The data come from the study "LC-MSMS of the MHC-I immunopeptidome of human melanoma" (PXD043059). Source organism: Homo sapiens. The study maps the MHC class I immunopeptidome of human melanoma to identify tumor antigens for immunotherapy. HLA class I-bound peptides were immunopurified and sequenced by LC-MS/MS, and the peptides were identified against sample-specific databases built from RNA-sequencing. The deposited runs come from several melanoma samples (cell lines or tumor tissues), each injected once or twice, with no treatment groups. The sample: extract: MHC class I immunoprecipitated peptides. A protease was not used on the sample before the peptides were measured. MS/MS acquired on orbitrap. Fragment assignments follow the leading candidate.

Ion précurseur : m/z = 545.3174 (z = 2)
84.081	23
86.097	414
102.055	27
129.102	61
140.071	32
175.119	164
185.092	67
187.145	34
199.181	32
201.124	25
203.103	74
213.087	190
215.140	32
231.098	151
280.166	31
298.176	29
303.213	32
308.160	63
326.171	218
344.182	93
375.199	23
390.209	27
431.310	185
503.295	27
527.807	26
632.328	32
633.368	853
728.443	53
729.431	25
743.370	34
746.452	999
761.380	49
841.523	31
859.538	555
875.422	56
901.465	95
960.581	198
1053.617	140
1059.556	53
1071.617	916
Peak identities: 175.119 is y1 +R | 303.213 is y2 +K | 431.310 is y3 +K | 633.368 is y5 +SD | 746.452 is y6 +L | 859.538 is y7 +I | 960.581 is y8 +T | 231.098 is b2 +ET | 344.182 is b3 +I | 728.443 is y6-H2O | 729.431 is y6-NH3 | 841.523 is y7-H2O | 213.087 is b2-H2O | 326.171 is b3-H2O | 102.055 is a1 | 203.103 is a2 | 187.145 is internal TI-CO | 201.124 is internal LS | 215.140 is internal TI | 84.081 is immonium K-NH3 | 86.097 is immonium L/I
What it could be: {"ETILSDKKR": "very high, 99%"}
Mods: none; Mass error: +1.2 ppm; Matched intensity: 71%; Cleavages seen: 7 of 8; Protein: CMP-N-acetylneuraminate-beta-galactosamide-alpha-2,3-sialyltransferase 4 (ST3GAL4, Q11206); Residues: 201-209; Species: Homo sapiens; Order not fixed by the main ion series: S5-D6